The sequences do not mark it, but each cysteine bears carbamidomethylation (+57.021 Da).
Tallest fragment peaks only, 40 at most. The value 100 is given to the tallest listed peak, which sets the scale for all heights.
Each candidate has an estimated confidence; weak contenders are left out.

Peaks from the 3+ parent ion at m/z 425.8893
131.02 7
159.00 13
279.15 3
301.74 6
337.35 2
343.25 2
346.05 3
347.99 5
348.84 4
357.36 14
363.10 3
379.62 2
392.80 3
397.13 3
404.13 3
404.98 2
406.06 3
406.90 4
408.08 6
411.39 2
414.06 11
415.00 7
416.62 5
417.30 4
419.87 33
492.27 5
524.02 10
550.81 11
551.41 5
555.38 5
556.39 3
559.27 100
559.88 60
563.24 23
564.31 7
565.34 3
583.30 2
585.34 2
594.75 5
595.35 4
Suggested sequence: SAAKNLQAESEK, firm, 99%
PTMs: none; Calculated monoisotopic mass: 1274.6466 Da; Precursor mass error: -0.4 ppm; Termini: one end was not made by the enzyme; Order taken from the database: K4-L6, A8-E9, S10-K12
What each peak is:
a2	131.02
b2	159.00
b7²⁺	357.36
y3	363.10
prec-H2O³⁺	419.87
y9²⁺	524.02
y10²⁺	559.27
y5	563.24
y5 13C	564.31
b6	585.34
y11²⁺	594.75

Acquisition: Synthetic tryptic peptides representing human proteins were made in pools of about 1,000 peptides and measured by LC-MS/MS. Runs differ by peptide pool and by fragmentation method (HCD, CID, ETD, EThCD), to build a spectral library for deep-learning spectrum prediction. The sample: run type: standard; material: synthetic tryptic peptide pool. Instrument used: Orbitrap Fusion ETD. Fragmentation used: CID. Low-resolution MS/MS; allow 0.5 m/z on fragment masses. Material: synthetic peptides.